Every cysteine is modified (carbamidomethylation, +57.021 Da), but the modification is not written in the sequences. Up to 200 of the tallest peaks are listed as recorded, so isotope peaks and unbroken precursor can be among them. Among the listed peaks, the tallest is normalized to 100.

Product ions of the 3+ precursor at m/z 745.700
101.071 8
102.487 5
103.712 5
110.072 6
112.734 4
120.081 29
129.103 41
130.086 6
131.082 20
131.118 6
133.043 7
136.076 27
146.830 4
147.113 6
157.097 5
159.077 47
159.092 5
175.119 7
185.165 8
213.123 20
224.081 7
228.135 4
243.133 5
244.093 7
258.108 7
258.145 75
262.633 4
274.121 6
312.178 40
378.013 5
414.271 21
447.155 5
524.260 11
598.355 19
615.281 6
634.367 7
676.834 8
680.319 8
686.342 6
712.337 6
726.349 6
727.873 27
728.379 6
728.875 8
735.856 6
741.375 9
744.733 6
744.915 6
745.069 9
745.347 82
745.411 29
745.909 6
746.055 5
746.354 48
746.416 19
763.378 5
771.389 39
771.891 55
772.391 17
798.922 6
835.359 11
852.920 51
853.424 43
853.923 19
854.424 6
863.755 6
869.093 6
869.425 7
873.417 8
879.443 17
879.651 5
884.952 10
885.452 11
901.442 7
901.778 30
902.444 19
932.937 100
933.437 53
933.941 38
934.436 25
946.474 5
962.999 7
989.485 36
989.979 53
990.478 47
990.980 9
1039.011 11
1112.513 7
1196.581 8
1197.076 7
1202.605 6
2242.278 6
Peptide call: SAVLCYSPSDRQSWPSPAVK
Probability correct: 0.90
Modifications: only the fixed ones | Monoisotopic mass: 2234.0790 Da | Share of listed intensity explained: 58% | Bond coverage: 9 of 19 | Protein: Ankyrin repeat and LEM domain-containing protein 2 (ANKLE2, Q86XL3) | Protein's organism: Homo sapiens | Neutral mass: 2234.078 Da | Residues the ladder does not order: S1-A2, P8-W14, P15-S16, P17-V19
Annotation: immonium Q 101.071, y1-H2O 129.103, y1-NH3 130.086, a2 131.082, immonium C(cam) 133.043, immonium Y 136.076, y1 147.113, b2 159.077, immonium W 159.092, b3 258.145, LC internal 274.121, y4 414.271, y6 598.355, y13++ 727.873, y13++ isotope 728.379, y13++ 2nd isotope 728.875, y14++ 771.389, y14++ isotope 771.891, y14++ 2nd isotope 772.391, y15++ 852.920, y15++ isotope 853.424, y15++ 2nd isotope 853.923, y15++ 3rd isotope 854.424, y16++ 932.937, y16++ isotope 933.437, y16++ 2nd isotope 933.941, y16++ 3rd isotope 934.436, y17++ 989.485, y17++ isotope 989.979, y17++ 2nd isotope 990.478, y17++ 3rd isotope 990.980, y18++ 1039.011

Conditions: Derived from Homo sapiens. Conditions of this sample: strain: K562; material: cytoplasmic fraction; extract: total protein; method: nanoLC-MS/MS Q Exactive Plus, data-dependent. The peptides come from proteins digested with trypsin. Fragmentation technique: HCD.